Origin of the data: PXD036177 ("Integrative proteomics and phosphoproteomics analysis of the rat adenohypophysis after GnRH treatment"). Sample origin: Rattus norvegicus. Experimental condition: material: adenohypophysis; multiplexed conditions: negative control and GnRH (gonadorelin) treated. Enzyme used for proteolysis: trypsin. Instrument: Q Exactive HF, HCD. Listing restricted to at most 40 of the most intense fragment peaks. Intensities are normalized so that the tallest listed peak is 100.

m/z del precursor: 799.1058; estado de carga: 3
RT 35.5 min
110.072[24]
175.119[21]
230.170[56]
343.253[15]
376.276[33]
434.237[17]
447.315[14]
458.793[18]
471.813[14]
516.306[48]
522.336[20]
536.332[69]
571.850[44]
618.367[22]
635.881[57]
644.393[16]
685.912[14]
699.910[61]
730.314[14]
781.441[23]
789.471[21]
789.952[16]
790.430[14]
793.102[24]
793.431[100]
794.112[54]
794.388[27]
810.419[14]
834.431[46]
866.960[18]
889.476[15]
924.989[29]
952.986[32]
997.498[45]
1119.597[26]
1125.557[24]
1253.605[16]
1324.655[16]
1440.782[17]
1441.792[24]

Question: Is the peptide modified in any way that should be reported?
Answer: Yes. Reportable: a TMT 6/10/11-plex tag on the N-terminus and a TMT 6/10/11-plex tag on K1.

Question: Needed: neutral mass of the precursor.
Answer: 2394.296 Da, where the mass equals 3 times (m/z − 1.00728).

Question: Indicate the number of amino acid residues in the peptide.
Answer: Number of residues: 17.

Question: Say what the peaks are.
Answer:
y_1 175.119
y_4 434.237
y_8 834.431
y_9 997.498
y_10 1125.557
y_11 1253.605
y_12 1324.655
b_4++ 471.813
b_5++ 536.332
b_6++ 571.850
b_7++ 635.881
b_8++ 699.910
b_9++ 781.441
b_11++ 889.476
b_12++ 924.989
precursor-H2O+++ 793.102
precursor-NH3+++ 793.431
tag ion 230.170

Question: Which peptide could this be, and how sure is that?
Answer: [TMT6plex]-K[TMT6plex]LNQEAQQYSEALASTR (confidence 99%)

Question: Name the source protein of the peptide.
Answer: Golgi-associated plant pathogenesis-related protein 1 (Glipr2, A0A8I5ZKH6), residues 50 to 66.